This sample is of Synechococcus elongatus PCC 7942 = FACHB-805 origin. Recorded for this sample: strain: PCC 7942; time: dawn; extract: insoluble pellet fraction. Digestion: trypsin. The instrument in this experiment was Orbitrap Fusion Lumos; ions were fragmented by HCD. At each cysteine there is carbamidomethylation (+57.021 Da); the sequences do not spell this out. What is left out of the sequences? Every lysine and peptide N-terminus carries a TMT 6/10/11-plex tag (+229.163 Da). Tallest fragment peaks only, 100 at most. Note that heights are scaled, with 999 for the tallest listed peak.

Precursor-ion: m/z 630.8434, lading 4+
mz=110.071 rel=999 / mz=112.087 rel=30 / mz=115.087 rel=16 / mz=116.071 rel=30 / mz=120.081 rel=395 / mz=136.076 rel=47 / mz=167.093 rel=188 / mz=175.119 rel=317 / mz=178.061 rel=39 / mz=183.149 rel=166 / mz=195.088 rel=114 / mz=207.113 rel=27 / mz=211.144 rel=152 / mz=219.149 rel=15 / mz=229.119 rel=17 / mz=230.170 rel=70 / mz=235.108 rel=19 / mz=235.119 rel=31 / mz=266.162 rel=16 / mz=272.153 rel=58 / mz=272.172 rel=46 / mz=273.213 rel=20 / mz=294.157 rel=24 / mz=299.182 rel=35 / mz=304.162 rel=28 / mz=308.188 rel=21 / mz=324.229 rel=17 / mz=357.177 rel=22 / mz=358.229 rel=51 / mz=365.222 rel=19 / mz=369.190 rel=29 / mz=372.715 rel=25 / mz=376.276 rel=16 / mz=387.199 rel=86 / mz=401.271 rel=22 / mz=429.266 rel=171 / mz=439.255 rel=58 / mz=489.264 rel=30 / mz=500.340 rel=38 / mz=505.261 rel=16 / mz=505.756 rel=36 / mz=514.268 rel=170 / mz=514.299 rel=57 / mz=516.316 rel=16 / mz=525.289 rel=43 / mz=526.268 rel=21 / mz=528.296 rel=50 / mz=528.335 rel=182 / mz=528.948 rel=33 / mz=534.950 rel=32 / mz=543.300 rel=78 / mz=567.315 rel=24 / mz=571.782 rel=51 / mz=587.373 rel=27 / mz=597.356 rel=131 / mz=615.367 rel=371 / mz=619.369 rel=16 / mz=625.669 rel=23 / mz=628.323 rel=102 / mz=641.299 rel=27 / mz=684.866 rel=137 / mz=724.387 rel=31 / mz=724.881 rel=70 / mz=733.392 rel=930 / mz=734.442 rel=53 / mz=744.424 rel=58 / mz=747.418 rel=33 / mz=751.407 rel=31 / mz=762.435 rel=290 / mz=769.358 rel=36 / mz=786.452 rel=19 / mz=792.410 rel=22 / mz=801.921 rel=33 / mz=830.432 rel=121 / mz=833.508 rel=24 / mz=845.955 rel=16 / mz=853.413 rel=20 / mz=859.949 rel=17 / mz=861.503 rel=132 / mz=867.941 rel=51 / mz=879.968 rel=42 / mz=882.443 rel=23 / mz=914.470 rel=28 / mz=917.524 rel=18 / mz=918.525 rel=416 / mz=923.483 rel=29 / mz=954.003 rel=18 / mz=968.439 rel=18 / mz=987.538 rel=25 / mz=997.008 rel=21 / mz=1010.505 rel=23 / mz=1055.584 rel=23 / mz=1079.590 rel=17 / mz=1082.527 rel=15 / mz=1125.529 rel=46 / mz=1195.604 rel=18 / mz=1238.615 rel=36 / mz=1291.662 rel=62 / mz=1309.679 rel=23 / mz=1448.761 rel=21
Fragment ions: 110.071: imm. H; 733.392: y12++; 918.525: b8; 120.081: imm. F; 615.367: b5; 175.119: y1; 762.435: b6; 167.093: internal GH-CO; 528.335: b4; 429.266: b3; 514.268: y8++; 183.149: internal PL-CO; 211.144: internal PL; 684.866: y11++; 861.503: b7; 597.356: b5-H2O; 830.432: y14++; 195.088: internal GH; 628.323: y10++; 387.199: y3; 543.300: y4; 230.170: intact tag; 724.881: y12-NH3++; 272.153: y4++; 439.255: internal PLID; 734.442: a6; 571.782: y9++; 358.229: b2; 528.296: b9++; 1125.529: y9-NH3; 525.289: y4-H2O; 879.968: y15++; 500.340: a4; 769.358: y6-NH3; 1238.615: y10-NH3; 505.756: y8-NH3++; 801.921: y13++; 747.418: b13++; 534.950: y13+++; 235.119: internal HP; 724.387: y12-H2O++; 112.087: imm. R-NH3; 489.264: y12+++; 369.190: y3-H2O; 304.162: internal FVG; 207.113: internal SF-CO; 587.373: a5; 641.299: y5-NH3; 294.157: internal VGH; 833.508: a7; 567.315: internal PLIDQ; 882.443: y7-NH3; 1010.505: y8-NH3; 1055.584: b9; 357.177: internal IDQ; 401.271: a3; 997.008: y17++; 526.268: y4-NH3; 1448.761: y12-NH3; 235.108: internal SF; 229.119: internal ID; 324.229: internal PLI; 505.261: y8-H2O++
ID: GAAVSFVGHPLIDQLQDRPDR (99%)
Formula: C108[13C]4H179N32[15N]O33; Explained intensity: 88%; Backbone bonds with an ion: 15 of 20; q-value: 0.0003; Observed mass: 2519.344 Da; Stretches of unproven order: G1-A2, Q14-D17, P19-D20